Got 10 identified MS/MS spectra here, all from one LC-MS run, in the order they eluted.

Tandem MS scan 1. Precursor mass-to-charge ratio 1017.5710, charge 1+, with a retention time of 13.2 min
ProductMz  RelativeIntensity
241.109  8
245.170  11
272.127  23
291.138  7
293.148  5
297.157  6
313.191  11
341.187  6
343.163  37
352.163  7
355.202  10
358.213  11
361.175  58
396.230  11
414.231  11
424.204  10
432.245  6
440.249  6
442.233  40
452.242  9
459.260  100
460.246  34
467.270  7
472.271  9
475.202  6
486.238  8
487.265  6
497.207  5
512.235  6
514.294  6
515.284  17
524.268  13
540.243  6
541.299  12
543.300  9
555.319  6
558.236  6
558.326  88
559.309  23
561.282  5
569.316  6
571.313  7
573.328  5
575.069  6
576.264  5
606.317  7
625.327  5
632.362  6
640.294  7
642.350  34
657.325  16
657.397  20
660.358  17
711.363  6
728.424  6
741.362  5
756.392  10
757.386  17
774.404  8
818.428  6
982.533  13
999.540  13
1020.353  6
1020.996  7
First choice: STTAVVTNPK
Posterior probability: 99%
Lower-ranked matches: n/a
Peak identities: 358.213 = y(3) | 459.260 = y(4) | 558.326 = y(5) | 657.397 = y(6) | 728.424 = y(7) | 361.175 = b(4) | 460.246 = b(5) | 559.309 = b(6) | 660.358 = b(7) | 774.404 = b(8) | 442.233 = b(5)-H2O | 541.299 = b(6)-H2O | 642.350 = b(7)-H2O | 756.392 = b(8)-H2O | 757.386 = b(8)-NH3 | 432.245 = a(5) | 632.362 = a(7) | 999.540 = prec-H2O | 414.231 = int(VVTN)

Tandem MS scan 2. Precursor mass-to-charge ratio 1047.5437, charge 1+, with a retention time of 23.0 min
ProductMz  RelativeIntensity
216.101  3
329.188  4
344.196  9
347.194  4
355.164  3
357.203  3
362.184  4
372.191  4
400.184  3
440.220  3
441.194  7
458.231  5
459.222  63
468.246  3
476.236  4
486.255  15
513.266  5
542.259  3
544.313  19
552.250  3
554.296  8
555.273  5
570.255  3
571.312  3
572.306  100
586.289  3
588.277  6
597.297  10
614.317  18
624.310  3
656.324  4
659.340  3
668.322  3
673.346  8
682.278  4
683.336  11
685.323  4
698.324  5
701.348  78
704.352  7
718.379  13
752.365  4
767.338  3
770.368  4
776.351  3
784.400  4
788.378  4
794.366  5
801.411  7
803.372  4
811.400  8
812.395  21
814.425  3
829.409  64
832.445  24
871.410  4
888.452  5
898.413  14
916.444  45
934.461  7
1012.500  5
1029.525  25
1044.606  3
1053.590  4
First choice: SQKDIEQSI
Posterior probability: 99%
Lower-ranked matches: n/a
Peak identities: 347.194 = y(3) | 476.236 = y(4) | 704.352 = y(6) | 832.445 = y(7) | 216.101 = b(2) | 344.196 = b(3) | 459.222 = b(4) | 572.306 = b(5) | 701.348 = b(6) | 829.409 = b(7) | 916.444 = b(8) | 329.188 = y(3)-H2O | 458.231 = y(4)-H2O | 571.312 = y(5)-H2O | 814.425 = y(7)-H2O | 554.296 = b(5)-H2O | 555.273 = b(5)-NH3 | 683.336 = b(6)-H2O | 811.400 = b(7)-H2O | 812.395 = b(7)-NH3 | 544.313 = a(5) | 673.346 = a(6) | 801.411 = a(7) | 888.452 = a(8) | 1029.525 = prec-H2O | 372.191 = int(QKD) | 486.255 = int(KDIE)

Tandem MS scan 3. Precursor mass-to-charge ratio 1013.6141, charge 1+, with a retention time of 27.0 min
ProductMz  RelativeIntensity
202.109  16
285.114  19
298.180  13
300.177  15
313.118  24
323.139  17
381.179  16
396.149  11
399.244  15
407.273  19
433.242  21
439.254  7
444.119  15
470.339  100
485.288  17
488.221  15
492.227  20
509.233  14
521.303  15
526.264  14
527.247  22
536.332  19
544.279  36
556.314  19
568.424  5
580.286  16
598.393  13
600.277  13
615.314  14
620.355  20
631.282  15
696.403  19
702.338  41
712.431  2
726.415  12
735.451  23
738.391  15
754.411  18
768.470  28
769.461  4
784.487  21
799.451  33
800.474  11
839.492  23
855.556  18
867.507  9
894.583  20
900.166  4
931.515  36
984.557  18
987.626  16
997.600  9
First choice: TLSNQPLLK
Posterior probability: 99%
Lower-ranked matches: n/a
Peak identities: 470.339 = y(4) | 598.393 = y(5) | 712.431 = y(6) | 799.451 = y(7) | 544.279 = b(5) | 754.411 = b(7) | 867.507 = b(8) | 526.264 = b(5)-H2O | 527.247 = b(5)-NH3 | 726.415 = a(7) | 839.492 = a(8)

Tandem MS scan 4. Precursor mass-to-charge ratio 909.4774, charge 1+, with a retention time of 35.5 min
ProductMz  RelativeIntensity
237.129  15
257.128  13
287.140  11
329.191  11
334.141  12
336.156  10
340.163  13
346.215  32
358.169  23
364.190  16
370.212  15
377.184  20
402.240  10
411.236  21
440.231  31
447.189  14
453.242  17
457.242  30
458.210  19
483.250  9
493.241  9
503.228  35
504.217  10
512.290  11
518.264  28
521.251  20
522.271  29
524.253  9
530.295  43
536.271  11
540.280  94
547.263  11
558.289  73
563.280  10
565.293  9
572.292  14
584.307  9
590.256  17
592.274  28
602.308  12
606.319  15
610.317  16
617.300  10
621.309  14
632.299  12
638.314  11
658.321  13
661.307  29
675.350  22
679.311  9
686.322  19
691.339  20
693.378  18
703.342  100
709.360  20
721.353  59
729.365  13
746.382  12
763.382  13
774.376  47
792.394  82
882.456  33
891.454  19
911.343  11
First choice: SLAGQTYAV
Posterior probability: 99%
Lower-ranked matches: n/a
Peak identities: 453.242 = y(4) | 638.314 = y(6) | 709.360 = y(7) | 329.191 = b(4) | 457.242 = b(5) | 558.289 = b(6) | 721.353 = b(7) | 792.394 = b(8) | 563.280 = y(5)-H2O | 621.309 = y(6)-NH3 | 691.339 = y(7)-H2O | 540.280 = b(6)-H2O | 703.342 = b(7)-H2O | 774.376 = b(8)-H2O | 530.295 = a(6) | 891.454 = prec-H2O | 257.128 = int(AGQ) | 287.140 = int(GQT) | 336.156 = int(TYA) | 358.169 = int(AGQT) | 370.212 = int(LAGQ)

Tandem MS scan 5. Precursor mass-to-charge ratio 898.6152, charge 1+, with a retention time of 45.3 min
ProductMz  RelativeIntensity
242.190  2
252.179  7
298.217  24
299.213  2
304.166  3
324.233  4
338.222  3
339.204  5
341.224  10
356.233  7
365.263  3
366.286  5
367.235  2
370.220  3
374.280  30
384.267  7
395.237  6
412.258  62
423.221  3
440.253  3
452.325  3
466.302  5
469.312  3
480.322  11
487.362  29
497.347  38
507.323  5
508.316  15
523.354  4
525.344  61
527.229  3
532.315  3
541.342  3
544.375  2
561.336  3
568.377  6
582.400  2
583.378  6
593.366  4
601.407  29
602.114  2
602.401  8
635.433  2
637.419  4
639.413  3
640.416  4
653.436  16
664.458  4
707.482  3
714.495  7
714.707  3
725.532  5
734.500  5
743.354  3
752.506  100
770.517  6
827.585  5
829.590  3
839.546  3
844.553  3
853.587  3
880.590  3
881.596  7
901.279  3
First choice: ALLNIKVK
Posterior probability: 99%
Lower-ranked matches: n/a
Peak identities: 374.280 = y(3) | 487.362 = y(4) | 601.407 = y(5) | 714.495 = y(6) | 827.585 = y(7) | 298.217 = b(3) | 412.258 = b(4) | 525.344 = b(5) | 653.436 = b(6) | 752.506 = b(7) | 395.237 = b(4)-NH3 | 507.323 = b(5)-H2O | 508.316 = b(5)-NH3 | 635.433 = b(6)-H2O | 734.500 = b(7)-H2O | 384.267 = a(4) | 497.347 = a(5) | 880.590 = prec-H2O | 881.596 = prec-NH3 | 242.190 = int(IK) | 341.224 = int(LLN) | 356.233 = int(NIK) | 469.312 = int(LNIK) | 602.401 = y(5)+i

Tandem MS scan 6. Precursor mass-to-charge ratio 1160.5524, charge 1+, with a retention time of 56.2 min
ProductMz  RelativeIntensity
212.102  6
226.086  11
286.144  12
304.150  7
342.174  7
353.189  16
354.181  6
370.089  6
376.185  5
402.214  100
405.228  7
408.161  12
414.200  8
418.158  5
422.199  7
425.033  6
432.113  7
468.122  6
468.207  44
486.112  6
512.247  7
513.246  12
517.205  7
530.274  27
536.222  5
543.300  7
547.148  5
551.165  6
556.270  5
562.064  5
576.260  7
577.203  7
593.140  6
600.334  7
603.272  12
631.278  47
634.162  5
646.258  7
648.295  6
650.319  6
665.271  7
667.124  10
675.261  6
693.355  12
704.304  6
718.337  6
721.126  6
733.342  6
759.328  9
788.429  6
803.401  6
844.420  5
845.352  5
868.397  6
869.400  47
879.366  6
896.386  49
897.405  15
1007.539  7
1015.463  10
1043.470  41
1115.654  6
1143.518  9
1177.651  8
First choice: (pyro)-QLQDYQHFV
Posterior probability: 99%
Lower-ranked matches: n/a
Peak identities: 402.214 = y(3) | 530.274 = y(4) | 693.355 = y(5) | 353.189 = b(3) | 468.207 = b(4) | 631.278 = b(5) | 759.328 = b(6) | 896.386 = b(7) | 1043.470 = b(8) | 513.246 = y(4)-NH3 | 879.366 = b(7)-NH3 | 603.272 = a(5) | 868.397 = a(7) | 1015.463 = a(8) | 1143.518 = prec-NH3 | 576.260 = int(YQHF)

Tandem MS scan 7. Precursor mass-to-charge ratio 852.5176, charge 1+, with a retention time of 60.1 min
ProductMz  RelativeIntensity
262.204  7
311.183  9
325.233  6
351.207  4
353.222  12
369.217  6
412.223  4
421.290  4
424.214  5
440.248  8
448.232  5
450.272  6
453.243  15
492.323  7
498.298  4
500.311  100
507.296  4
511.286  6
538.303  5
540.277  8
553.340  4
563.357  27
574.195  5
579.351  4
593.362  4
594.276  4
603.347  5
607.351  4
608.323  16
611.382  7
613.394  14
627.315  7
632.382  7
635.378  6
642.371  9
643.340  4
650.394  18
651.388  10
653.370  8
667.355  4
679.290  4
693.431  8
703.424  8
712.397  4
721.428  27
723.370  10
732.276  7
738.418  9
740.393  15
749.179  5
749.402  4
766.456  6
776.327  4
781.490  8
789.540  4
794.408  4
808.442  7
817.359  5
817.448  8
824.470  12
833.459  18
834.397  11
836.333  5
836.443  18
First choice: APALPLSAI
Posterior probability: 99%
Lower-ranked matches: n/a
Peak identities: 500.311 = y(5) | 613.394 = y(6) | 781.490 = y(8) | 353.222 = b(4) | 450.272 = b(5) | 563.357 = b(6) | 650.394 = b(7) | 721.428 = b(8) | 632.382 = b(7)-H2O | 703.424 = b(8)-H2O | 693.431 = a(8) | 369.217 = int(PLSA) | 492.323 = int(PALPL) | 579.351 = int(PALPLS) | 651.388 = b(7)+i

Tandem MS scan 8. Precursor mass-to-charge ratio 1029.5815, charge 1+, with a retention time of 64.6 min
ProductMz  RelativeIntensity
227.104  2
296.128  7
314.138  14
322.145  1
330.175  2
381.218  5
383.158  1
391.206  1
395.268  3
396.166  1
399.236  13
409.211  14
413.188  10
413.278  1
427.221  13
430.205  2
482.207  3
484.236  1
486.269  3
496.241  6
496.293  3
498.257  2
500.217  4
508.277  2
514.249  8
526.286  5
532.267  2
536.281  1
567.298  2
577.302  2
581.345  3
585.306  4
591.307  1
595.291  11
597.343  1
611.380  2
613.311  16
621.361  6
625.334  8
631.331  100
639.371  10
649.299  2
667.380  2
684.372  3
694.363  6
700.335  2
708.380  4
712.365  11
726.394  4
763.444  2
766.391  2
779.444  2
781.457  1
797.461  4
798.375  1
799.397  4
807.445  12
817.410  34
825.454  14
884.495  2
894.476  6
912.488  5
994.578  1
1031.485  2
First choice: VLWPESISV
Posterior probability: 99%
Lower-ranked matches: n/a
Peak identities: 631.331 = y(6) | 817.410 = y(7) | 399.236 = b(3) | 496.293 = b(4) | 625.334 = b(5) | 712.365 = b(6) | 825.454 = b(7) | 912.488 = b(8) | 613.311 = y(6)-H2O | 799.397 = y(7)-H2O | 694.363 = b(6)-H2O | 807.445 = b(7)-H2O | 894.476 = b(8)-H2O | 597.343 = a(5) | 684.372 = a(6) | 797.461 = a(7) | 884.495 = a(8) | 227.104 = int(PE) | 296.128 = int(PES-H2O) | 314.138 = int(PES) | 413.188 = int(WPE) | 427.221 = int(PESI) | 500.217 = int(WPES) | 514.249 = int(PESIS)

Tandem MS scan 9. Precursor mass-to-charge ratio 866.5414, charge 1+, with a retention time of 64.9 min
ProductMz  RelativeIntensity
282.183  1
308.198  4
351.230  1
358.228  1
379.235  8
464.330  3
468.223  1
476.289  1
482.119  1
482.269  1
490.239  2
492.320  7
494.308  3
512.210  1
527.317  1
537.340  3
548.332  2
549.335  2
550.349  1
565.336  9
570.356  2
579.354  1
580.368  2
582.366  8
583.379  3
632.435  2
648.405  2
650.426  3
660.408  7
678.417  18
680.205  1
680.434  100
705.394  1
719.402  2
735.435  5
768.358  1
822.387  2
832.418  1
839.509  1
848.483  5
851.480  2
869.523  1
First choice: SVPPLALGL
Posterior probability: 99%
Lower-ranked matches: n/a
Peak identities: 583.379 = y(6) | 680.434 = y(7) | 494.308 = b(5) | 565.336 = b(6) | 678.417 = b(7) | 735.435 = b(8) | 476.289 = b(5)-H2O | 660.408 = b(7)-H2O | 537.340 = a(6) | 650.426 = a(7) | 282.183 = int(PLA) | 308.198 = int(PPL) | 379.235 = int(PPLA) | 492.320 = int(PPLAL) | 549.335 = int(PPLALG)

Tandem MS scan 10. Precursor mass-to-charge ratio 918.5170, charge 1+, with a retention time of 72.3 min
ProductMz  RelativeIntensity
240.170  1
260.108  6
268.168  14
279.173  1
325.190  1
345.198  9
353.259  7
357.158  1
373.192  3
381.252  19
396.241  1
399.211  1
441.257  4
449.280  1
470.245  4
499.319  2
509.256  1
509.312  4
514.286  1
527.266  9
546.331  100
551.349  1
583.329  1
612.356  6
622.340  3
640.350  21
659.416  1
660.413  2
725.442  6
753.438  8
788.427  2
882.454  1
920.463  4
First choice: MAGIPGLLF
Posterior probability: 99%
Lower-ranked matches: n/a
Peak identities: 279.173 = y(2) | 449.280 = y(4) | 546.331 = y(5) | 659.416 = y(6) | 260.108 = b(3) | 373.192 = b(4) | 470.245 = b(5) | 527.266 = b(6) | 640.350 = b(7) | 753.438 = b(8) | 509.256 = b(6)-H2O | 622.340 = b(7)-H2O | 345.198 = a(4) | 612.356 = a(7) | 725.442 = a(8) | 268.168 = int(GIP) | 325.190 = int(GIPG) | 381.252 = int(IPGL)

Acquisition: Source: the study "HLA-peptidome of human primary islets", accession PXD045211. The sample was sourced from Homo sapiens. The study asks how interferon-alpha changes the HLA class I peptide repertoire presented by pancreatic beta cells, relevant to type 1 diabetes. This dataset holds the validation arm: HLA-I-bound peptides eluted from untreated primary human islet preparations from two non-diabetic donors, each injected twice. Experimental condition: material: pancreatic islets; clinical group: non-diabetic donor; treatment: none (untreated); extract: HLA class I-bound peptides (W6/32 immunoprecipitation). These are peptides measured without any protease digest. The mass spectrometer was timsTOF SCP.